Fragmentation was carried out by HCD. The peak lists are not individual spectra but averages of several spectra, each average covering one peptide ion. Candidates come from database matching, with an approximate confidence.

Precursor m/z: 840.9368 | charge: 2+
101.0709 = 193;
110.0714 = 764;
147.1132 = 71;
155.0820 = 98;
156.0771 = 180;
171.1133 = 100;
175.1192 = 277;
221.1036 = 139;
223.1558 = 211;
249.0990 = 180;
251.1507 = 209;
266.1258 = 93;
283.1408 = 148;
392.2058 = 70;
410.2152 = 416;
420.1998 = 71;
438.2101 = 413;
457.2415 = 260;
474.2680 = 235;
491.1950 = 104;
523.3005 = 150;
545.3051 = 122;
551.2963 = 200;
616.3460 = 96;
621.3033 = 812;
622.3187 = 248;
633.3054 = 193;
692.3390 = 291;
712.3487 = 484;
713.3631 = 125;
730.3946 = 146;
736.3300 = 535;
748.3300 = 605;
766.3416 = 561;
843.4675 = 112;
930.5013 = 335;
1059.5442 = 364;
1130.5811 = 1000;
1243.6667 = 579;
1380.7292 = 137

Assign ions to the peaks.
175.1192: y1 +R, 474.2680: y4 +PTT, 545.3051: y5 +A, 616.3460: y6 +A, 843.4675: y8 +IN, 930.5013: y9 +S, 1059.5442: y10 +E, 1130.5811: y11 +A, 1243.6667: y12 +L, 1380.7292: y13 +H, 438.2101: b4, 551.2963: b5 +L, 457.2415: y4-17, 713.3631: y7-17, 155.0820: b2-18, 283.1408: b3-18, 420.1998: b4-18, 410.2152: a4, 523.3005: a5, 223.1558: int. HL-28, 251.1507: int. HL, 266.1258: int. QH, 101.0709: Imm-Q, 110.0714: Imm-H

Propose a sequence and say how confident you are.
ATQHLAESINAAPTTR
Match probability: 0.99

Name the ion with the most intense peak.
The peak at m/z 1130.5811 is the ion y11, which here means the last 11 residues (AESINAAPTTR), charge 1+.

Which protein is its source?
Uncharacterized protein YjcZ (yjcZ, P39267), residues 203 to 218.